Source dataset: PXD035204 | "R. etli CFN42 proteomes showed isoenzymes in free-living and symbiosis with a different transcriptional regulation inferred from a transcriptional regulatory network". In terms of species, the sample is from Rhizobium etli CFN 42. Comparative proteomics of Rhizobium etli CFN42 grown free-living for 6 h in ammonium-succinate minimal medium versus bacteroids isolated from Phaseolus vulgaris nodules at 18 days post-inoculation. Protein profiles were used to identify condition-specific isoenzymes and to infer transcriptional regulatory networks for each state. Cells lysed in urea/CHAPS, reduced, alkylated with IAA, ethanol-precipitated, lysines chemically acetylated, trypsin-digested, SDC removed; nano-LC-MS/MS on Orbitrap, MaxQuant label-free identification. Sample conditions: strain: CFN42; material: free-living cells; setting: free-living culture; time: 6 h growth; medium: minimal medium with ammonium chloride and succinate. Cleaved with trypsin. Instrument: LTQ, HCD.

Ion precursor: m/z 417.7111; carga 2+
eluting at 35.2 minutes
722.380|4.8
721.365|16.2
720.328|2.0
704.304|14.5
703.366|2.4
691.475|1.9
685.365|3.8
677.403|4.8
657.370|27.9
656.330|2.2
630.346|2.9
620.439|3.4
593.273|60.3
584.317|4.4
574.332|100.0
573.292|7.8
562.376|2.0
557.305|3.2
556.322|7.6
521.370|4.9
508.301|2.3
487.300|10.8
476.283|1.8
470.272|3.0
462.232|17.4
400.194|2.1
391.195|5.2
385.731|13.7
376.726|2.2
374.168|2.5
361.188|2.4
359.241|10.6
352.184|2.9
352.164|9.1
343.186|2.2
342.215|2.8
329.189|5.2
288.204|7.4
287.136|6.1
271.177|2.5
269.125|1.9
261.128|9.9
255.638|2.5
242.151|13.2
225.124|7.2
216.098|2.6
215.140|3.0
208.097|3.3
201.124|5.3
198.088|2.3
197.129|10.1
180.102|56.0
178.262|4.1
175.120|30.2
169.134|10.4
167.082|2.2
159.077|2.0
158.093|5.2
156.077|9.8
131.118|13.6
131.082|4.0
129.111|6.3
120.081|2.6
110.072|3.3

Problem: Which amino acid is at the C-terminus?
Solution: Arginine (R)

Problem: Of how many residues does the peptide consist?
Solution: It has 7 residues.

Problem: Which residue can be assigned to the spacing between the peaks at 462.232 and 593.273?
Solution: The peaks are 131.041 apart, matching methionine (M) with residue mass 131.040.

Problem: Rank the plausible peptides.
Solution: LQMASER (prob. 95%)

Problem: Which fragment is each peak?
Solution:
- y(5), 593.273
- y(1), 175.120
- y(4), 462.232
- y(6)-NH3, 704.304
- b(2), 242.151
- y(6)-H2O²⁺, 352.164
- b(2)-NH3, 225.124
- y(2)-NH3, 287.136
- y(1)-NH3, 158.093
- y(3), 391.195
- y(3)-NH3, 374.168
Probable second peptide in the scan: LM[Oxidation]SQALR/2 at m/z 417.73, with b(2) 261.128, y(2) 288.204, y(3) 359.241, y(4) 487.300, y(5) 574.332, y(6) 721.365